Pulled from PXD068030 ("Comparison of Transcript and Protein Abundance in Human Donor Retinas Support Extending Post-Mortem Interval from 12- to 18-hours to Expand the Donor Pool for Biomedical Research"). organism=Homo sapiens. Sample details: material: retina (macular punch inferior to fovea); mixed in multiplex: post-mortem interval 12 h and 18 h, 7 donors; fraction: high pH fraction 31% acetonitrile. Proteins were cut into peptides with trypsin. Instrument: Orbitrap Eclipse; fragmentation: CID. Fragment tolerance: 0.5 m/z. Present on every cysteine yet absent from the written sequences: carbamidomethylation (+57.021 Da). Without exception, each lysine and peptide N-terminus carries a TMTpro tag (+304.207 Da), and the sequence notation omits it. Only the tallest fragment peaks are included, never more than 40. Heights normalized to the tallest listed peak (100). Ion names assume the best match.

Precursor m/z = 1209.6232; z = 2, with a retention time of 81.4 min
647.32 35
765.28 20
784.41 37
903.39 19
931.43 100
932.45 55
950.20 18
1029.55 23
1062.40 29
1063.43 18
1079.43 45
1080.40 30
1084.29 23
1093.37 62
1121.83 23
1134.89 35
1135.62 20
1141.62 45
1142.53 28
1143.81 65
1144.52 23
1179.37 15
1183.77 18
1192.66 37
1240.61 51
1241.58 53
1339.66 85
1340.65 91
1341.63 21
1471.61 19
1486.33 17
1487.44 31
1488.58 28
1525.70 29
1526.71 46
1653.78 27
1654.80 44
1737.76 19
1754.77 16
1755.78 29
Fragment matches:
y8: 765.28
y10: 1079.43
b3: 647.32
b4: 784.41
b5: 931.43
b7: 1141.62
b8: 1240.61
b9: 1339.66
b10: 1525.70
b11: 1653.78
b14(2+): 950.20
b18(2+): 1143.81
y10-NH3: 1062.40
a5: 903.39
y16-NH3 or b12: 1754.77
b5+i: 932.45
y10-NH3+i: 1063.43
y10+i: 1080.40
b7+i: 1142.53
Proposed peptides:
  LNDHFPLVVWQTGSGTQTN, 0.99
Mods: only the fixed ones; Elemental formula: C102[13C]7H165N27[15N]2O33; Calculated monoisotopic mass: 2417.2300 Da